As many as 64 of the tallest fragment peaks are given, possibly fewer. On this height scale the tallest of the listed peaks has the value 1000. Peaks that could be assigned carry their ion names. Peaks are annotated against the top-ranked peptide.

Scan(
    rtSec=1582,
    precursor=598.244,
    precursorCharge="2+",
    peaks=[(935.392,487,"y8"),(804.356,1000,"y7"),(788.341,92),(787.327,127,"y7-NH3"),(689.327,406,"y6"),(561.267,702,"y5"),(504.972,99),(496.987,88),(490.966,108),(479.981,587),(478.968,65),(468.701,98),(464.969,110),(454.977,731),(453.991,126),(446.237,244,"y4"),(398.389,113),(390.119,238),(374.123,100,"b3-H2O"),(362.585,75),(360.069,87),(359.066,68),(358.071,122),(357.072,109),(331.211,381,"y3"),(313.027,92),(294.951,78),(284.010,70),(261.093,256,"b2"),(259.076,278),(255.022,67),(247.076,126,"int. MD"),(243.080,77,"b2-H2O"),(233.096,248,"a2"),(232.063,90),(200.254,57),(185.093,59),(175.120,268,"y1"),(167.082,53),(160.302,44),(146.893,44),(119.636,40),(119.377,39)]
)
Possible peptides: {"Q(+0.98)MMDQDDGVR": "99%"}
Modifications: deamidation on Q1
Chemical formula: C45H74N14O20S2
Precursor neutral mass: 1194.473 Da
Order taken from the database: Q1-M2, G8-V9

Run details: The biological material was derived from Homo sapiens. Spectra were acquired by HCD fragmentation.